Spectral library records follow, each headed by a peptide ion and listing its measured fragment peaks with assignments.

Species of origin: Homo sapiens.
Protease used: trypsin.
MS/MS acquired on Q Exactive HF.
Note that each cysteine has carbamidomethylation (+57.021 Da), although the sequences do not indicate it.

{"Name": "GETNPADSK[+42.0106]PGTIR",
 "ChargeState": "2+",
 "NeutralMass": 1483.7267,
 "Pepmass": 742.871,
 "mz": [1083.575,987.547,986.493,915.486,800.460,713.431,688.537,543.326,542.799,542.288,299.063,284.123,270.106,261.492,216.097,212.314,187.071,175.117,159.077,155.022,126.091,107.417],
 "intensity": [999,157,221,359,552,229,123,848,179,395,139,316,149,116,221,816,443,160,128,135,170,104],
 "annotation": ["y10","","","y8","y7","y6","","y5","","y10^2","","internal PAD","b3-18","","internal TN","","b2","y1","a2","","K(ac)-17 immonium",""]}
Certainty: very high